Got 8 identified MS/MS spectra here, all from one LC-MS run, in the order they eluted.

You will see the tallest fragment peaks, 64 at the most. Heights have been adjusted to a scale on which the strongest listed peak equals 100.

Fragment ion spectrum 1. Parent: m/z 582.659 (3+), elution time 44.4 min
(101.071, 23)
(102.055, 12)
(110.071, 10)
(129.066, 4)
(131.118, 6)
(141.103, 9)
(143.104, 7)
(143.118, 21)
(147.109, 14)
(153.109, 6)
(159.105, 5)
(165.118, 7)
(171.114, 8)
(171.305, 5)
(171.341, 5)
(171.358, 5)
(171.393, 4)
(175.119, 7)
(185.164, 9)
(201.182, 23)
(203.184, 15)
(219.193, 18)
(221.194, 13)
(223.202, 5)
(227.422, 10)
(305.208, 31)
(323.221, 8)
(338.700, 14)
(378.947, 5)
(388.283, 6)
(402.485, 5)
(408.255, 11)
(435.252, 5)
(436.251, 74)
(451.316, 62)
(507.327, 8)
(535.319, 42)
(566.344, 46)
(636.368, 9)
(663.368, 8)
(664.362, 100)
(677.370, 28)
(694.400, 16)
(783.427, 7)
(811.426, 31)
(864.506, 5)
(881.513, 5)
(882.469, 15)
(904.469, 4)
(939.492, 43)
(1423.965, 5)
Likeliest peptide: [iTRAQ8plex]-MVEFAGLQDK[iTRAQ8plex]
Confidence: 0.99
Also possible: -
Monoisotopic mass: 1744.9643 Da
Explained peaks: 664.362 b(3); 436.251 b(1); 451.316 y(1); 566.344 y(2); 939.492 b(6); 535.319 b(2); 811.426 b(4); 677.370 y(3)-17; 101.071 Q immonium; 143.118 internal GL-28; 694.400 y(3); 882.469 b(5); 338.700 y(3)-18(2+); 102.055 E immonium; 408.255 a(1); 636.368 a(3); 507.327 a(2); 171.114 internal GL; 864.506 y(5); 129.066 internal AG

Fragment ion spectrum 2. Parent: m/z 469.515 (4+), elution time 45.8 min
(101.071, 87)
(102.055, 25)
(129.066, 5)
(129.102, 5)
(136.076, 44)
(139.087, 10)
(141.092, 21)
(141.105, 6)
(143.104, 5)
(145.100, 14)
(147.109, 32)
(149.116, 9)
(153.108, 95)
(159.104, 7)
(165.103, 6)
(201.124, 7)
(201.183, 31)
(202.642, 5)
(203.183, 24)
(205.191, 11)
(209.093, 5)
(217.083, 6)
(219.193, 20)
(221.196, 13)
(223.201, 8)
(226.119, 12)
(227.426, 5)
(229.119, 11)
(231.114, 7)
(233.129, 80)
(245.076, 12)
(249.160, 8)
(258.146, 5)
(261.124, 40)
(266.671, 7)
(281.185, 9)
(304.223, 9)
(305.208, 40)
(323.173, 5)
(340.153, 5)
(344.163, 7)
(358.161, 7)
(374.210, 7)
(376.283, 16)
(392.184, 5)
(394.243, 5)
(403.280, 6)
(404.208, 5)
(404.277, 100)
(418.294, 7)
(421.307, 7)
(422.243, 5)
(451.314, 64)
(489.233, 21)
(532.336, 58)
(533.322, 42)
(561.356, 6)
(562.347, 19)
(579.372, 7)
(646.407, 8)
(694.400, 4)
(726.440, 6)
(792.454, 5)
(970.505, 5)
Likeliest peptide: [iTRAQ8plex]-VQPYLDEFQK[iTRAQ8plex]
Confidence: 0.99
Also possible: -
Monoisotopic mass: 1874.0399 Da
Explained peaks: 404.277 b(1); 101.071 Q immonium; 451.314 y(1); 532.336 b(2); 136.076 Y immonium; 305.208 whole tag; 102.055 E immonium; 489.233 internal PYLD; 562.347 y(2)-17; 376.283 a(1); 579.372 y(2); 358.161 internal LDE; 726.440 y(3); 792.454 b(4); 970.505 y(5)

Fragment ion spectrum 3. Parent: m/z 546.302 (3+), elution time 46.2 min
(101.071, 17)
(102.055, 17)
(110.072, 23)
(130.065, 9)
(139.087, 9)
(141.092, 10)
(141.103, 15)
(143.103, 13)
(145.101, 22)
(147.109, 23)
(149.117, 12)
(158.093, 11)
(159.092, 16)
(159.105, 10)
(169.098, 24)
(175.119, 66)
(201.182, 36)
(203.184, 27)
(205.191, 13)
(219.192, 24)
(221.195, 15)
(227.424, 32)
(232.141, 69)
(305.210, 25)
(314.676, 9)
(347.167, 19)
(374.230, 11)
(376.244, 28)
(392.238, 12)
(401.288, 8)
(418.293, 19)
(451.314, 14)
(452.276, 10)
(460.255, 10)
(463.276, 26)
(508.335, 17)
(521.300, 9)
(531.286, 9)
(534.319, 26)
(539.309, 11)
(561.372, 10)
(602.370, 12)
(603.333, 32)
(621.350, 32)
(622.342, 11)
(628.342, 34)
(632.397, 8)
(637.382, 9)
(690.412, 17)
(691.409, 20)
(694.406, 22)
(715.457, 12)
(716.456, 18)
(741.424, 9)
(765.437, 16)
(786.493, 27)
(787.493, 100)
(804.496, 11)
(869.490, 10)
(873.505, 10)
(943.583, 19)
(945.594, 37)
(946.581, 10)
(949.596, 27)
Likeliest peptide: [iTRAQ8plex]-SAASFQLPALDGR
Confidence: 0.99
Also possible: -
Monoisotopic mass: 1635.8887 Da
Explained peaks: 232.141 y(2); 175.119 y(1); 628.342 y(6); 621.350 b(4); 603.333 b(4)-18; 534.319 b(3); 463.276 b(2); 305.210 whole tag; 347.167 y(3); 101.071 Q immonium; 392.238 b(1); 158.093 y(1)-17; 460.255 y(4); 869.490 y(8); 314.676 y(6)(2+); 531.286 y(5); 741.424 y(7)

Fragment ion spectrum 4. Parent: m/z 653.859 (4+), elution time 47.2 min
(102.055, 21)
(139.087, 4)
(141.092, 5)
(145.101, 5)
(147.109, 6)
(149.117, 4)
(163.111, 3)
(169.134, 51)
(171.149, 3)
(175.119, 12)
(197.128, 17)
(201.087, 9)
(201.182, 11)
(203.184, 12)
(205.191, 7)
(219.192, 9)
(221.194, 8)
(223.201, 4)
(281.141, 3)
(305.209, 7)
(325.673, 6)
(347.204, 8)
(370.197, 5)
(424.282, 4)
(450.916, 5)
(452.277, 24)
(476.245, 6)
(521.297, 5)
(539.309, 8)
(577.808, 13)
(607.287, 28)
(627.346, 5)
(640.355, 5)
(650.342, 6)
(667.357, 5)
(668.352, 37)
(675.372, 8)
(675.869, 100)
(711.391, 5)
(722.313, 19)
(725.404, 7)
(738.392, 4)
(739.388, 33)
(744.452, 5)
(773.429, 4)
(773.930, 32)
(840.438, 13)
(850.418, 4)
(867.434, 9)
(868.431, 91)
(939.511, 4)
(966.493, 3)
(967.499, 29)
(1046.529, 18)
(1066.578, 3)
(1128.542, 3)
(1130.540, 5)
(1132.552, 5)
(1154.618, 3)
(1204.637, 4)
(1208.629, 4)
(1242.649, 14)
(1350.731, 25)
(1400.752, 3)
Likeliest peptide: [iTRAQ8plex]-FSEAEVVPVPVK[iTRAQ8plex]DMETAR
Confidence: 0.99
Also possible: -
Monoisotopic mass: 2611.4141 Da
Explained peaks: 675.869 y(9)(2+); 868.431 b(5); 169.134 internal VP-28; 668.352 b(3); 739.388 b(4); 773.930 y(11)(2+); 967.499 b(6); 607.287 y(5); 1350.731 y(9); 452.277 b(1); 102.055 E immonium; 722.313 y(6); 197.128 internal VP; 577.808 y(7)(2+); 840.438 a(5); 175.119 y(1); 201.087 internal EA; 539.309 b(2); 347.204 y(3); 725.404 y(10)(2+); 650.342 b(3)-18; 476.245 y(4); 667.357 y(9)-17(2+); 627.346 y(8)(2+); 521.297 b(2)-18; 640.355 a(3); 450.916 y(9)(3+); 744.452 internal PVK[iTRAQ8plex]D; 939.511 a(6); 850.418 b(5)-18; 424.282 a(1); 1066.578 b(7); 1154.618 y(7)

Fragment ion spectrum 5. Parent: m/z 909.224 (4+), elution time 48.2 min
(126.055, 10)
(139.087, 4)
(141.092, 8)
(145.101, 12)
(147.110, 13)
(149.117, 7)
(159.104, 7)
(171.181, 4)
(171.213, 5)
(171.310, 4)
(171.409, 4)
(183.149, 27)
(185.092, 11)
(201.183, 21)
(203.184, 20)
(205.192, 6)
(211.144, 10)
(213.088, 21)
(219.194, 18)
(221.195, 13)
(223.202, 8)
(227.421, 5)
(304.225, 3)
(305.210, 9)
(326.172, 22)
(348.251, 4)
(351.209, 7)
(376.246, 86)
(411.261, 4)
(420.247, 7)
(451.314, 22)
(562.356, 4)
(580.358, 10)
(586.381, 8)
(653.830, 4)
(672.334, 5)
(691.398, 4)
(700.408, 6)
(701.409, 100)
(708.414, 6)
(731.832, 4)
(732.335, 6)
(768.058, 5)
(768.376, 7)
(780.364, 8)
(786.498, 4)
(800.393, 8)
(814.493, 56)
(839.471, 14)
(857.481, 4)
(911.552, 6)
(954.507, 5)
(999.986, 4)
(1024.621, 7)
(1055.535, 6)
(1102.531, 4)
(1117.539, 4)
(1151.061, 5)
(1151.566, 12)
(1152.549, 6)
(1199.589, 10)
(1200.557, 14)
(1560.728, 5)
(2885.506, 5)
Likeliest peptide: [iTRAQ8plex]-APLDIPIPDPPPK[iTRAQ8plex]DDEMETDMQEK[iTRAQ8plex]
Confidence: 0.99
Also possible: -
Monoisotopic mass: 3632.8722 Da
Explained peaks: 701.409 b(4); 376.246 b(1); 814.493 b(5); 183.149 internal PL-28; 451.314 y(1); 213.088 internal PD; 839.471 y(4); 1151.566 y(14)(2+) iso1; 185.092 internal PD-28; 1199.589 y(15)(2+); 580.358 y(2); 211.144 internal PL; 305.210 whole tag; 586.381 b(3); 1024.621 b(7); 1055.535 y(6); 911.552 b(6); 708.414 y(3); 1151.061 y(14)(2+); 1102.531 y(13)(2+); 691.398 y(3)-17; 348.251 a(1); 786.498 a(5); 562.356 y(2)-18

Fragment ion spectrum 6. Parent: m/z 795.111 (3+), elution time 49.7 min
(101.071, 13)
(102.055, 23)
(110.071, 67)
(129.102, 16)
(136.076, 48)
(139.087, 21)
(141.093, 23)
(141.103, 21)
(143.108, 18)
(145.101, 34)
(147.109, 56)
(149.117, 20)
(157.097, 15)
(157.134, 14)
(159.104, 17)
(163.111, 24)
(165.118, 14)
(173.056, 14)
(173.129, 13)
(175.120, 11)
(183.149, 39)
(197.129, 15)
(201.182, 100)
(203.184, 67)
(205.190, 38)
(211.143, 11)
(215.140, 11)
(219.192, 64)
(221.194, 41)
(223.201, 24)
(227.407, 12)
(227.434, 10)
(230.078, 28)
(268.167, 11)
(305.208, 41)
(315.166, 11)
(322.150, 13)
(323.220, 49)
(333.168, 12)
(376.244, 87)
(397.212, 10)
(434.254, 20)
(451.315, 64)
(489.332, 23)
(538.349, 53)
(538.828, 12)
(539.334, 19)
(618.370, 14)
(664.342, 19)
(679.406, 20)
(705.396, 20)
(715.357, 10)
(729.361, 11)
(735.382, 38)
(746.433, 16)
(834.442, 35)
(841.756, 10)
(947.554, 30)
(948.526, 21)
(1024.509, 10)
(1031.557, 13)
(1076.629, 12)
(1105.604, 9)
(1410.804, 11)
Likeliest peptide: [iTRAQ8plex]-ALEQLDGFELAGRPMK[iTRAQ8plex]
Confidence: 0.99
Also possible: -
Monoisotopic mass: 2382.3191 Da
Explained peaks: 376.244 b(1); 451.315 y(1); 305.208 whole tag; 102.055 E immonium; 489.332 b(2); 679.406 y(3); 705.396 y(10)(2+); 746.433 b(4); 618.370 b(3); 1031.557 b(7); 101.071 Q immonium; 538.828 y(7)(2+); 1076.629 y(7)

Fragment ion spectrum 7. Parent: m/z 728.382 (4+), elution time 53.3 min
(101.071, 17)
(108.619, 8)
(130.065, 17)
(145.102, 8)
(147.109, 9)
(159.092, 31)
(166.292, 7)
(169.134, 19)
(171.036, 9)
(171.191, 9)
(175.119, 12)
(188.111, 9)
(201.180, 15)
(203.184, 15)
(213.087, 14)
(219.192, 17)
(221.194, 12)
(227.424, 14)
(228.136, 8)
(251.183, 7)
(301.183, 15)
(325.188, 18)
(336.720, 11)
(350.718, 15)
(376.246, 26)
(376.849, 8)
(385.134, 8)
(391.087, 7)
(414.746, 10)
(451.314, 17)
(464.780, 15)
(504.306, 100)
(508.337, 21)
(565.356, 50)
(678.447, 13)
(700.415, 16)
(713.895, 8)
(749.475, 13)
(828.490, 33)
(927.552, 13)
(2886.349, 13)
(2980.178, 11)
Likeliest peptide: [iTRAQ8plex]-AQPVQVAEGSEPDSFWEALGGK[iTRAQ8plex]
Confidence: 0.90
Also possible: -
Monoisotopic mass: 2909.5021 Da
Explained peaks: 504.306 b(2); 565.356 y(3); 828.490 b(5); 159.092 W immonium; 376.246 b(1); 508.337 y(2); 101.071 Q immonium; 451.314 y(1); 700.415 b(4); 213.087 internal PD; 749.475 y(5); 927.552 b(6); 678.447 y(4)

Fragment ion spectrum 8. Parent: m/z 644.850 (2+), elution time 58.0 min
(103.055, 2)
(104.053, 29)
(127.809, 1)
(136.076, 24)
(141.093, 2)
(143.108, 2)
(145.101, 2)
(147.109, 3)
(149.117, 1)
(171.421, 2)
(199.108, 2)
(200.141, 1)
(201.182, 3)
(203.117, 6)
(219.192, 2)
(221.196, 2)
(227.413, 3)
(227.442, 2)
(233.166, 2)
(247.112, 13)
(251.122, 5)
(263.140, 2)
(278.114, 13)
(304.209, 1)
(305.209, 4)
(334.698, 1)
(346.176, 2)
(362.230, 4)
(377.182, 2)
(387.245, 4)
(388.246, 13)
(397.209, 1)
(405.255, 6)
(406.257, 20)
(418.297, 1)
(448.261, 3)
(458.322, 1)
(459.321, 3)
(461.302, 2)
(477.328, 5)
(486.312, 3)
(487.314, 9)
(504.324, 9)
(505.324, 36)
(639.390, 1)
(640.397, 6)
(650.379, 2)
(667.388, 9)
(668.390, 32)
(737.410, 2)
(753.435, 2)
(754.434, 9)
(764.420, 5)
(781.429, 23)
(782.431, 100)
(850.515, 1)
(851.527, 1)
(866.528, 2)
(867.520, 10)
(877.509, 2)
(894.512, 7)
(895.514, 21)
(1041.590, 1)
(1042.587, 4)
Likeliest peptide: [iTRAQ8plex]-TVYNIFMP
Confidence: 0.98
Also possible: -
Monoisotopic mass: 1287.6840 Da
Explained peaks: 782.431 b(4); 505.324 b(2); 668.390 b(3); 104.053 M immonium; 136.076 Y immonium; 895.514 b(5); 406.257 b(1); 278.114 internal YN; 247.112 y(2); 867.520 a(5); 754.434 a(4); 487.314 b(2)-18; 640.397 a(3); 477.328 a(2); 764.420 b(4)-18; 305.209 whole tag; 1042.587 b(6); 377.182 internal VYN; 877.509 b(5)-18; 650.379 b(3)-18; 263.140 internal VY

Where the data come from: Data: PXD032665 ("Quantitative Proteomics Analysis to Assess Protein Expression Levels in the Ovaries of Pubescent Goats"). Material from Capra hircus was analysed. Experimental condition: strain: Anhui white goat; material: ovary; itraq mix: prepubertal and pubertal ovaries. Proteins were digested with trypsin. Instrument | Q Exactive HF.